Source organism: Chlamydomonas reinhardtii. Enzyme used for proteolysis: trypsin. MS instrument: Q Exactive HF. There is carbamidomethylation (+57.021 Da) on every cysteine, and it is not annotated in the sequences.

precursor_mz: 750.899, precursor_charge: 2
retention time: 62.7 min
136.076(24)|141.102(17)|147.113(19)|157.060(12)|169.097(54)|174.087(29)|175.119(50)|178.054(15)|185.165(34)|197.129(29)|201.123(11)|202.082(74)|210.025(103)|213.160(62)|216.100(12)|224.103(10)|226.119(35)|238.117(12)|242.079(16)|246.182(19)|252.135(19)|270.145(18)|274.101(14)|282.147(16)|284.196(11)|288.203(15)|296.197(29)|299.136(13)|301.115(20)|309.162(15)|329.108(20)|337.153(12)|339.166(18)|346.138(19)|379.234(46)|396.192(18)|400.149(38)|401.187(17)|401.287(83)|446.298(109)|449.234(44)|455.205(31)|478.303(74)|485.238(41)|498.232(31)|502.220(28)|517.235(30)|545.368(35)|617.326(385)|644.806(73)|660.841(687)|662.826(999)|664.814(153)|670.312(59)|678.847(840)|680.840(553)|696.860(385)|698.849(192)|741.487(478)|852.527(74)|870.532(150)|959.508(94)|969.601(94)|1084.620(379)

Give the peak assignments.
y1+ +K (147.113); y2+ +V (246.182); y4+ +TV (446.298); y5+ +V (545.368); y7+ +PV (741.487); y8+ +E (870.532); y9+ +V (969.601); y10+ +D (1084.620); b2+ +NS (202.082); b4+ +GS (346.138); y8-H2O+ (852.527); b3-NH3+ (242.079); b4-NH3+ (329.108); b5-NH3+ (400.149); a2+ (174.087); int(GSA) (216.100); int(SAD) (274.101); int(PVV) (296.197)

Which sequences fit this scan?
NSGSADVEPVVTVVK (0.99)

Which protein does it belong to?
Pyruvate kinase (CHLRE_05g234700v5, A0A2K3DST4), residues 653 to 667.

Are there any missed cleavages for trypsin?
Zero.

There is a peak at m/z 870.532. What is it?
m/z 870.532 is y8+: the last 8 residues (EPVVTVVK), charge 1+.

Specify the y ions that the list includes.
y1, y2, y4, y5, y7, y8, y9 and y10.